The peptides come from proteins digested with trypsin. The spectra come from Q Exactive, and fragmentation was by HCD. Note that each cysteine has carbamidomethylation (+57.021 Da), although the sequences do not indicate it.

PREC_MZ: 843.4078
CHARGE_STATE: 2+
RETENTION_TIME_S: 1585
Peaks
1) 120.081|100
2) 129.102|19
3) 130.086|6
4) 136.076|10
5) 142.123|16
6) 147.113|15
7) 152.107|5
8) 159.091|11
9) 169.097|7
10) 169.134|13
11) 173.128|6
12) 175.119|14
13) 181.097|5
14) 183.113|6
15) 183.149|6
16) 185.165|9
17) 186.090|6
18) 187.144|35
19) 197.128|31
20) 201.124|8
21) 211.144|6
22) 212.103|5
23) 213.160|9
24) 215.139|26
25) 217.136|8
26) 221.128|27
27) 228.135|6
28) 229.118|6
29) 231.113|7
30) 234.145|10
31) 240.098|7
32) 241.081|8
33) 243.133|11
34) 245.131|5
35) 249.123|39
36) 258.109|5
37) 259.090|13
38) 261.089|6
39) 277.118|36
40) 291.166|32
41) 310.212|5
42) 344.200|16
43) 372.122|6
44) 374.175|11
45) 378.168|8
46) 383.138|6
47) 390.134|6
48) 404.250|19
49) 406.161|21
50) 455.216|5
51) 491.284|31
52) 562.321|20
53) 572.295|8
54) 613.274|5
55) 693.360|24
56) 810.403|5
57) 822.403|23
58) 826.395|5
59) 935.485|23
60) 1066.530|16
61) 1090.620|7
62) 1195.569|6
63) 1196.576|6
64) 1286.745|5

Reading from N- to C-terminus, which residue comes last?
Lysine, written K.

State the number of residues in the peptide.
Length: 15 residues.

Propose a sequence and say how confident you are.
ITFEEMLEMASLGSK [very high, 99%]

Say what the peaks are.
imm F at 120.081; y1-18 at 129.102; y1-17 at 130.086; y1 at 147.113; SL-28 internal at 173.128; SL-18 internal at 183.113; a2 at 187.144; b2-18 at 197.128; SL internal at 201.124; b2 at 215.139; ML-28 internal at 217.136; TF-28 internal at 221.128; TF-18 internal at 231.113; y2 at 234.145; LE internal at 243.133; ML internal at 245.131; TF internal at 249.123; EM internal at 261.089; FE internal at 277.118; y3 at 291.166; b3-18 at 344.200; EEM-18 internal at 372.122; EML internal at 374.175; TFE internal at 378.168; EEM internal at 390.134; y4 at 404.250; FEE internal at 406.161; y5 at 491.284; y6 at 562.321; y7 at 693.360; y8 at 822.403; y9 at 935.485; y10 at 1066.530; y11 at 1195.569; y11 13C at 1196.576

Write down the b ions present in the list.
b2.

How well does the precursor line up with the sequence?
Calc. m/z 843.4099, error -2.5 ppm.

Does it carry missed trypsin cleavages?
None were missed.